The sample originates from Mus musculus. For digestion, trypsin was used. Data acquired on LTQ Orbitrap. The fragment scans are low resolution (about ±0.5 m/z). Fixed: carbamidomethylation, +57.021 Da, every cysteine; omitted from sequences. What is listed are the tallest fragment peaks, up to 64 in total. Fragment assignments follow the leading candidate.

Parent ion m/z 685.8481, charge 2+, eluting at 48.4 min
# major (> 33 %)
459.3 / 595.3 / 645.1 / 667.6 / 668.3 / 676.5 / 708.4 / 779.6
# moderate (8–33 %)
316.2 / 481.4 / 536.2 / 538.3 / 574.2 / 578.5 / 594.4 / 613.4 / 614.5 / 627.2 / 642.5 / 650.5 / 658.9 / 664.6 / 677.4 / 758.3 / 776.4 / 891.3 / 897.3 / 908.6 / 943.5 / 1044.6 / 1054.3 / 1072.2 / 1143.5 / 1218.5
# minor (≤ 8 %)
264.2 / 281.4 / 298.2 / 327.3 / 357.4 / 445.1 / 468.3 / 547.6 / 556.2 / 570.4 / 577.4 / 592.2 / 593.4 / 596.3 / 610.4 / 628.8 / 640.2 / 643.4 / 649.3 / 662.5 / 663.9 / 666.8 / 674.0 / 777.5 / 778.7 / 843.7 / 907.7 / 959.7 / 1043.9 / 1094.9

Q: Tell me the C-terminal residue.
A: K (lysine).

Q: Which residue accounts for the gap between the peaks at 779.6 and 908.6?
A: The spacing comes out at 129.0. That corresponds to glutamate (E), residue mass 129.0.

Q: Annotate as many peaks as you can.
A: y2 +QK[Label:13C(6)] 281.4, y4 +SL 481.4, y5 +N 595.3, y6 +L 708.4, y7 +A 779.6, y8 +E 908.6, b5 592.2, b7 +AL 776.4, b11 1218.5, y2-17 264.2, y5-18 577.4, b3-18 316.2, b4-18 445.1, b5-18 574.2, b7-18 758.3, p-18^2 676.5, y5 M+1 596.3, b7 M+1 777.5

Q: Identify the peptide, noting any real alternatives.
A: EFGEEALNSLQK[Label:13C(6)] 99%